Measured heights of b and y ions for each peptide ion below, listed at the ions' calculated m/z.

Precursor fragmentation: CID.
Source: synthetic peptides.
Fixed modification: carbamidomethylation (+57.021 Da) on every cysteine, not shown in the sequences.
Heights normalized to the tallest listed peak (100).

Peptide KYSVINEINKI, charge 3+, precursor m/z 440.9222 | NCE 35
[132.102,14] "y1"
[190.102,1] "b3++"
[244.166,16] "y4++"
[260.197,5] "y2"
[292.166,8] "b2"
[296.179,17] "b5++"
[308.687,10] "y5++"
[353.200,24] "b6++"
[365.708,80] "y6++"
[374.240,90] "y3"
[379.198,7] "b3"
[417.721,58] "b7++"
[422.250,25] "y7++"
[474.263,26] "b8++"
[478.266,44] "b4"
[487.324,66] "y4"
[515.301,3] "y9++"
[531.285,7] "b9++"
[591.350,56] "b5"
[595.332,100] "b10++"
[596.832,5] "y10++"
[616.366,27] "y5"
[705.393,9] "b6"
[730.409,17] "y6"
[834.436,14] "b7"
[843.493,1] "y7"
[947.520,2] "b8"
[1061.563,2] "b9"

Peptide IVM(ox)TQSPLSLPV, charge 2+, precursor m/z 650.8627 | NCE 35
[213.160,1] "b2"
[215.139,47] "y2"
[328.223,8] "y3"
[360.195,3] "b3"
[415.255,3] "y4"
[461.243,2] "b4"
[528.339,1] "y5"
[589.301,40] "b5"
[625.392,24] "y6"
[676.333,16] "b6"
[712.424,49] "y7"
[773.386,1] "b7"
[840.483,2] "y8"
[886.470,9] "b8"
[941.530,3] "y9"
[973.502,12] "b9"
[1086.586,100] "b10"
[1088.566,4] "y10"
[1183.639,1] "b11"
[1187.634,1] "y11"

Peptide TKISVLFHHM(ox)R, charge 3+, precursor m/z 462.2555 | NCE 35
[172.121,1] "b3++"
[175.119,1] "y1"
[215.637,1] "b4++"
[230.110,11] "y3++"
[230.150,11] "b2"
[265.171,1] "b5++"
[298.640,2] "y4++"
[321.713,1] "b6++"
[322.154,1] "y2"
[343.234,6] "b3"
[372.174,1] "y5++"
[395.247,5] "b7++"
[428.716,8] "y6++"
[430.266,1] "b4"
[459.213,1] "y3"
[478.250,2] "y7++"
[521.766,27] "y8++"
[529.334,1] "b5"
[532.306,1] "b9++"
[578.308,100] "y9++"
[596.272,3] "y4"
[605.824,1] "b10++"
[642.356,2] "y10++"
[642.419,2] "b6"
[743.341,2] "y5"
[789.487,1] "b7"
[856.425,1] "y6"
[926.546,1] "b8"
[955.493,1] "y7"
[1042.525,1] "y8"

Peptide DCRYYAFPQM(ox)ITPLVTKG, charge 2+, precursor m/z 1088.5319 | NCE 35
[305.182,1] "y3"
[404.250,2] "y4"
[432.166,1] "b3"
[488.281,1] "y9++"
[517.334,1] "y5"
[552.310,1] "y10++"
[595.229,2] "b4"
[601.258,1] "b9++"
[614.387,13] "y6"
[674.371,1] "y12++"
[674.776,1] "b10++"
[715.435,8] "y7"
[731.318,1] "b11++"
[758.293,7] "b5"
[781.842,1] "b12++"
[791.421,1] "y14++"
[828.519,3] "y8"
[829.330,14] "b6"
[830.368,6] "b13++"
[872.953,1] "y15++"
[936.445,3] "b15++"
[975.554,8] "y9"
[976.398,54] "b7"
[986.968,3] "b16++"
[1031.018,100] "y17++"
[1051.016,1] "b17++"
[1073.451,1] "b8"
[1103.613,1] "y10"
[1200.666,20] "y11"
[1201.510,17] "b9"
[1347.734,5] "y12"
[1348.545,6] "b10"
[1418.771,4] "y13"
[1461.629,7] "b11"
[1562.677,16] "b12"
[1581.834,1] "y14"
[1659.729,1] "b13"
[1744.898,1] "y15"
[1772.813,3] "b14"
[1871.882,5] "b15"
[1972.930,2] "b16"

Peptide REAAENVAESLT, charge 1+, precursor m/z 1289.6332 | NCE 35
[428.225,2] "b4"
[449.224,1] "y4"
[557.268,26] "b5"
[619.330,1] "y6"
[671.311,8] "b6"
[770.379,7] "b7"
[841.416,17] "b8"
[862.415,1] "y8"
[933.452,1] "y9"
[970.459,100] "b9"
[1004.490,1] "y10"
[1057.491,17] "b10"
[1170.575,57] "b11"